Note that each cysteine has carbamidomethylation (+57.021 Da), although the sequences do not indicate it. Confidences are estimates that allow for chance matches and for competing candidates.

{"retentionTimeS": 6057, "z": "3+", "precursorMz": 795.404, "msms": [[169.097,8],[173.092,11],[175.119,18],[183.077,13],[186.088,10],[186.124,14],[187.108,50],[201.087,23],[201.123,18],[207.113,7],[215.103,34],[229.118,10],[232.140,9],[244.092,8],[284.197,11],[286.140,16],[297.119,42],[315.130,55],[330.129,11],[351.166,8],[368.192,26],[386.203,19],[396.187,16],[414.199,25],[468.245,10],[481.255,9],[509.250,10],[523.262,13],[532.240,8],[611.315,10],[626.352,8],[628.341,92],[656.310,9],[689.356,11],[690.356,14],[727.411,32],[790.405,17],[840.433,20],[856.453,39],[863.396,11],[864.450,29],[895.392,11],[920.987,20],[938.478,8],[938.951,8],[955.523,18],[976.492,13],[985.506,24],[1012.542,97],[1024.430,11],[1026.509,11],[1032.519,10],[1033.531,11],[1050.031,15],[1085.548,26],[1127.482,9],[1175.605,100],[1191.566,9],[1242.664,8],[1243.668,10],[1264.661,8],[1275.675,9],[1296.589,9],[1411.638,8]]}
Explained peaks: 175.12 (y1); 656.31 (y5); 840.43 (y7); 1264.66 (y11); 864.45 (y15(2+)); 920.99 (y16(2+)); 985.51 (y17(2+)); 1050.03 (y18(2+)); 1085.55 (y19(2+)); 215.10 (b2); 286.14 (b3); 187.11 (a2); 330.13 (AEE internal)
Sequence: DVAEEIGSYRPVIDALHEQSR (prob. 90%)
PTMs: none | Matched intensity: 22% | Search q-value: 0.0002 | Precursor neutral mass: 2383.190 Da

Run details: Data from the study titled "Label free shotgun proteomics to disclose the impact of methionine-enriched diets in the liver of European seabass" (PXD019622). Origin (species): Dicentrarchus labrax. Recorded for this sample: material: liver; time: 85 days of feeding. Protein digestion was performed with trypsin. Source instrument: Q Exactive.